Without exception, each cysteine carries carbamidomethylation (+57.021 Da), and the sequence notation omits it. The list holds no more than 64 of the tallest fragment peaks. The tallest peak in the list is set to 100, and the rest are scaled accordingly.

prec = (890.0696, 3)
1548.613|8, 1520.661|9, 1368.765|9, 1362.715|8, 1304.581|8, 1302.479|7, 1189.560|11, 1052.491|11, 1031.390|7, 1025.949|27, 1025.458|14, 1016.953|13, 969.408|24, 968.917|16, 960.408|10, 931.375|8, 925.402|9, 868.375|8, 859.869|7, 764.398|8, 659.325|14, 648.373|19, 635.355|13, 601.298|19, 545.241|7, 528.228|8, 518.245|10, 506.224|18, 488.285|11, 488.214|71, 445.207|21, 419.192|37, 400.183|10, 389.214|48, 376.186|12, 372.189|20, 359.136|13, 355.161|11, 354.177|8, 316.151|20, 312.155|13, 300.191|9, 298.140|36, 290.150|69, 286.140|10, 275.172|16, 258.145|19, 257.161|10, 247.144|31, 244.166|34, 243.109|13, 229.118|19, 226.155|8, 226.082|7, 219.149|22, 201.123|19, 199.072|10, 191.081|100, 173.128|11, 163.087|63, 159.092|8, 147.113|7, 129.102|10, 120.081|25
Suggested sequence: [Carbamyl]-FVESILSNNTTDDHCQEFVNQK [firm]
PTMs: carbamylation on the N-terminus; Chemical formula: C112H170N32O42S; Calculated monoisotopic mass: 2667.1871 Da; Matched intensity: 73%; Source protein: E3 ubiquitin-protein ligase HUWE1 (HUWE1, Q7Z6Z7); Protein positions: 776-797; Protein's organism: Homo sapiens; Precursor neutral mass: 2667.187 Da; Residues the ladder does not order: N9-T10, T11-D12, C15-Q16
Peak assignments: [(120.081, "immonium F"), (129.102, "y1-H2O"), (147.113, "y1"), (163.087, "a1"), (173.128, "internal SI-CO"), (191.081, "b1"), (201.123, "internal SI"), (219.149, "internal FV-CO"), (229.118, "internal VE"), (243.109, "internal NQ"), (247.144, "internal FV"), (257.161, "y2-H2O"), (258.145, "y2-NH3"), (275.172, "y2"), (290.150, "b2"), (298.140, "internal VES-H2O"), (316.151, "internal VES"), (372.189, "y3-NH3"), (376.186, "internal EFV"), (389.214, "y3"), (419.192, "b3"), (488.214, "b4-H2O"), (488.285, "y4"), (506.224, "b4"), (601.298, "b5-H2O"), (635.355, "y5"), (764.398, "y6"), (859.869, "y14-NH3++"), (868.375, "y14++"), (925.402, "y15++"), (960.408, "y16-NH3++"), (968.917, "y16++"), (1016.953, "y17-NH3++"), (1025.458, "y17++"), (1052.491, "y8"), (1189.560, "y9"), (1304.581, "y10"), (1520.661, "y12")]

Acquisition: The origin of the sample is Homo sapiens. Sample conditions: clinical group: histologically normal; time: adult; material: monocytes; extract: basic reversed-phase peptide fractionation; method: basic reversed-phase fractionation, LTQ Orbitrap Elite; fraction: 26. The digestion used trypsin. Fragmentation = HCD.